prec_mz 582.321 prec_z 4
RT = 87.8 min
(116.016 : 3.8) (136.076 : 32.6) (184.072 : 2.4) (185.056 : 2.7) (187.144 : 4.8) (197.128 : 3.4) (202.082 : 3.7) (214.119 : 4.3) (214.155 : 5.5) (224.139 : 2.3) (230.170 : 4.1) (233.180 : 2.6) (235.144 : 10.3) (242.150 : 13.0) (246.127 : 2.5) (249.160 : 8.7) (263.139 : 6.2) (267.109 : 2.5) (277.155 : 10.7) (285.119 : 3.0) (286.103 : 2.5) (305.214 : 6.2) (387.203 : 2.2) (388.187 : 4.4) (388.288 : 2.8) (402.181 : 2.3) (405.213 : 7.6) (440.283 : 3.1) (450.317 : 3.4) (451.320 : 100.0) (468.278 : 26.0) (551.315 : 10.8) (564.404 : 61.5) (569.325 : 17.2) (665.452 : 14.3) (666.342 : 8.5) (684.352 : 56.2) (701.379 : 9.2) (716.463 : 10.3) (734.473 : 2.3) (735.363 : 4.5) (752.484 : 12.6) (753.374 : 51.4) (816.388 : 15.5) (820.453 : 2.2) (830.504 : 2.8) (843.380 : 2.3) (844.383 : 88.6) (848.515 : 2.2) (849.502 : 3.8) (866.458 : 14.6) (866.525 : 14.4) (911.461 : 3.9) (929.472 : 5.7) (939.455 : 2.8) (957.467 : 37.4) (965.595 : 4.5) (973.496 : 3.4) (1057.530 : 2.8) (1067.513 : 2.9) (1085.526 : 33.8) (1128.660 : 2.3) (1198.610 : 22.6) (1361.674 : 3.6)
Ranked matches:
  (+304.21)-YTDC(+57.02)LQLYVNSTLK(+304.21) [0.99]
Matched intensity: 82%; Cleavages seen: 13 of 13; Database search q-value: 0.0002; Protein match: Reticulon-1 (Rtn1, Q64548); Position in protein: 676-689; Taxon: Rattus norvegicus; Residues the ladder does not order: none
Marked peaks: immonium Y (136.08); internal NS-H2O (184.07); internal NS (202.08); internal VN (214.12); internal LQ-CO (214.16); internal YV-CO (235.14); internal LQ (242.15); internal LY-CO (249.16); internal YV (263.14); internal LY (277.16); tag ion (305.21); internal C(+57.02)LQ (402.18); internal QLY (405.21); a1 (440.28); y1 (451.32); b1 (468.28); b2-H2O (551.32); y2 (564.40); b2 (569.33); y3 (665.45); b3-H2O (666.34); b3 (684.35); y4-H2O (734.47); y4 (752.48); a4 (816.39); b4 (844.38); y5-H2O (848.52); y5-NH3 (849.50); y5 (866.53); a5 (929.47); b5-H2O (939.46); b5 (957.47); y6 (965.60); a6 (1057.53); b6-H2O (1067.51); b6 (1085.53); y7 (1128.66); b7 (1198.61); b8 (1361.67)

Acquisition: The analysed material came from Rattus norvegicus. The sample: material: hippocampus; time: young adult (8 weeks old at start); tmt mix: ethanol gavage and water gavage rats; fraction: 11. The proteins had been digested by trypsin. The instrument was Q Exactive HF.